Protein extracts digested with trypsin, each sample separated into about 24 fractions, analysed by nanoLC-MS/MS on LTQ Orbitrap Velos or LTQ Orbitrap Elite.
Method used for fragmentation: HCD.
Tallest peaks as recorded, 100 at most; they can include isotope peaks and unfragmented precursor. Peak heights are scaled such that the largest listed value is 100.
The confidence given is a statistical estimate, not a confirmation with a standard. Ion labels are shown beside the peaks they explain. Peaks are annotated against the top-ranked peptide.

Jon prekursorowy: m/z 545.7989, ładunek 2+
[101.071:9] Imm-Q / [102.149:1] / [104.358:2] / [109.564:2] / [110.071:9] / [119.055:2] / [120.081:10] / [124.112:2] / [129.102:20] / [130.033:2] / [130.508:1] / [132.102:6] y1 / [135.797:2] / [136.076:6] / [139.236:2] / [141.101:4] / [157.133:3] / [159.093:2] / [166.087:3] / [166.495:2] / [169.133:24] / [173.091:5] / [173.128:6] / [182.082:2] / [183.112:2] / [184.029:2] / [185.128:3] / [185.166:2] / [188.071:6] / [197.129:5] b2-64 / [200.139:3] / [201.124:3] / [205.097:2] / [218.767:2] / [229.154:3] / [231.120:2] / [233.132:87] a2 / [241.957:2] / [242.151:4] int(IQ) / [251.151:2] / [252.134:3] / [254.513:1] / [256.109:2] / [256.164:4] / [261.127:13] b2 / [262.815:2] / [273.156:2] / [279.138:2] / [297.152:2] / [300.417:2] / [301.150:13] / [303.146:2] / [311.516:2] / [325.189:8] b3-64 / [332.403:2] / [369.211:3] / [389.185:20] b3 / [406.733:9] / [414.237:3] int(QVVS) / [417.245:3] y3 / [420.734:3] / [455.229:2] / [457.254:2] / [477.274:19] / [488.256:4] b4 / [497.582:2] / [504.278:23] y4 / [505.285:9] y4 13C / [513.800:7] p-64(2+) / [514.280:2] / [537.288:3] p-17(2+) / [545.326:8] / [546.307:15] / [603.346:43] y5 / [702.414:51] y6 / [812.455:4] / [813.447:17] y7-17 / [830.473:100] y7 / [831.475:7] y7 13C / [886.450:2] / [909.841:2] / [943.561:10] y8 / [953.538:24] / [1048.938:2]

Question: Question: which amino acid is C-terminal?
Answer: Leucine or isoleucine (L/I).

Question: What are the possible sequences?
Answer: {"M[Oxidation]IQVVSREL": "secure"}

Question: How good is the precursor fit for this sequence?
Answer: Calculated m/z: 545.7999; error: -1.8 ppm.

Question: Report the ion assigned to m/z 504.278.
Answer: For m/z 504.278, the assignment is y4: the last 4 residues (SREL), charge 1+.

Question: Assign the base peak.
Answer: That's y7 at m/z 830.473, in other words the last 7 residues (QVVSREL), charge 1+.

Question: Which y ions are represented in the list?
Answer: y1, y3, y4, y5, y6, y7 and y8.